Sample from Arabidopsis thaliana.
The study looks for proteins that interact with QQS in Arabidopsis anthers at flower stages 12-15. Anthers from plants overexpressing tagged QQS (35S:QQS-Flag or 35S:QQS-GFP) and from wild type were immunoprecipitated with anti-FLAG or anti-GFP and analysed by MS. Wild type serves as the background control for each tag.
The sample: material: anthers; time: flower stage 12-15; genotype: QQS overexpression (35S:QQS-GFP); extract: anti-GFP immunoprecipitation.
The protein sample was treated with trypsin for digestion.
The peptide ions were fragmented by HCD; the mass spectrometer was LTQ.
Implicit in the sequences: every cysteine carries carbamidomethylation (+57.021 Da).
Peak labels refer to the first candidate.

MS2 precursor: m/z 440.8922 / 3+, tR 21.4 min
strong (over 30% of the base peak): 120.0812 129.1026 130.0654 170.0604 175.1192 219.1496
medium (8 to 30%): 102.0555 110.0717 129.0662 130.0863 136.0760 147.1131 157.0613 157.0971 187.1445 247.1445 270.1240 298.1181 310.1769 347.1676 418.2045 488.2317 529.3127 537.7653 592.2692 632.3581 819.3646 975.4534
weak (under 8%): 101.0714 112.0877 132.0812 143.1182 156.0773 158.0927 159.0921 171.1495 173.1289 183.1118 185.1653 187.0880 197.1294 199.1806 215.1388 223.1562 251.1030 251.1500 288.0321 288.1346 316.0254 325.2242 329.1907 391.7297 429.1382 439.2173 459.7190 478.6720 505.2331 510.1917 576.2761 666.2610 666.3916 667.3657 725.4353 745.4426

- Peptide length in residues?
  Number of residues: 11.

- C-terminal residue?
  Lysine, i.e. K.

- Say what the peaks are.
  y1 +K 147.1131, y2 +Y 310.1769, y3 +E 439.2173, y4 +H 576.2761, y6 +NE 819.3646, y7^2+ +V 459.7190, y8 +G 975.4534, y8^2+ 488.2317, y9^2+ +V 537.7653, b2 +FV 247.1445, y1-H2O 129.1026, y1-NH3 130.0863, a2 219.1496, int. NEHE 510.1917, imm. E 102.0555, imm. H 110.0717, imm. F 120.0812, imm. Y 136.0760

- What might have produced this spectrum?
  FVVGVNEHEYK
Probability correct: 0.99

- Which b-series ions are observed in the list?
  b2.